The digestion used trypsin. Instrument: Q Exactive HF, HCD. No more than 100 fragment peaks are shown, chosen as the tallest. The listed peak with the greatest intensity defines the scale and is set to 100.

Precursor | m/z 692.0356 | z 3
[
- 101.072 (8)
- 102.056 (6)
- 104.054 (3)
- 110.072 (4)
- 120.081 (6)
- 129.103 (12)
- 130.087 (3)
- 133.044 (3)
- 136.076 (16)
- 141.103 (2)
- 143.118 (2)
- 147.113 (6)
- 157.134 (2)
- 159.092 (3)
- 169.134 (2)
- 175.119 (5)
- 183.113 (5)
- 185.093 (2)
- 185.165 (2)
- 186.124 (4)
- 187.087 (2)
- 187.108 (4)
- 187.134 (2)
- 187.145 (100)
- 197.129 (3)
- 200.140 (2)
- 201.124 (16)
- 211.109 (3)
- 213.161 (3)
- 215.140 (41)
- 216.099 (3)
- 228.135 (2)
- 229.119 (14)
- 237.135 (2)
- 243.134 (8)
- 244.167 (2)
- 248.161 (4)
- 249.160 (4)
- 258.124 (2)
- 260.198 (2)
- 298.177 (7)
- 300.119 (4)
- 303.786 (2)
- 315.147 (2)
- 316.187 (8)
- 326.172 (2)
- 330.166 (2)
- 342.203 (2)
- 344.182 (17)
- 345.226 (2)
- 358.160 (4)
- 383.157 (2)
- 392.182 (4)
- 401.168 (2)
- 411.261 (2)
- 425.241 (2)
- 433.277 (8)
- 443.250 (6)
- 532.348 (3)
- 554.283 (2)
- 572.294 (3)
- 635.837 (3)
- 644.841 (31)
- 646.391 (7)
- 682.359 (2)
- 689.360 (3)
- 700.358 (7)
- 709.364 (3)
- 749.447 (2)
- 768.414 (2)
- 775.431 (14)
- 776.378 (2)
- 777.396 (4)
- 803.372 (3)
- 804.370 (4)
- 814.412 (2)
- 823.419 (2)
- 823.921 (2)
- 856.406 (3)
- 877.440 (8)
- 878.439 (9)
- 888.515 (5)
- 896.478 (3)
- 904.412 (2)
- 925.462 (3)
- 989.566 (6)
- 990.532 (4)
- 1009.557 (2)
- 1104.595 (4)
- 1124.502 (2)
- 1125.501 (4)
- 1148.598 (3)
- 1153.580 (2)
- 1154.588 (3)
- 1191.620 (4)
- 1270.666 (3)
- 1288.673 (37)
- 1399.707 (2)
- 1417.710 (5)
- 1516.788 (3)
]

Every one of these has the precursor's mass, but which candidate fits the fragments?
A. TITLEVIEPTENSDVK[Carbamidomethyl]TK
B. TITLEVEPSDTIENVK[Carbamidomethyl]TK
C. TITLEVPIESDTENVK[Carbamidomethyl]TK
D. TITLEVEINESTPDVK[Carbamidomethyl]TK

Answer B: TITLEVEPSDTIENVK[Carbamidomethyl]TK. Matches (b and y ions) = 10 for A, 18 for B, 12 for C and 12 for D.

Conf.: probable
Ions assigned:
102.056,imm(E)
129.103,y1-H2O
130.087,y1-NH3
147.113,y1
185.093,internal PS
187.145,a2
197.129,b2-H2O
201.124,internal EV-CO
211.109,internal EV-H2O
215.140,b2
229.119,internal EV
243.134,internal LE
248.161,y2
298.177,b3-H2O
300.119,internal PSD
316.187,b3
326.172,internal VEP
330.166,internal DTI
342.203,internal LEV
344.182,internal TLE
358.160,internal EVE
401.168,internal PSDT
411.261,b4-H2O
433.277,y3
443.250,internal TLEV
532.348,y4
635.837,y11-H2O++
644.841,y11++
646.391,y5
700.358,y12-H2O++
709.364,y12++
768.414,b7-H2O
775.431,y6
814.412,y14-H2O++
823.419,y14++
823.921,y14++ 13C
888.515,y7
989.566,y8
1104.595,y9
1191.620,y10
1270.666,y11-H2O
1288.673,y11
1399.707,y12-H2O
1417.710,y12
1516.788,y13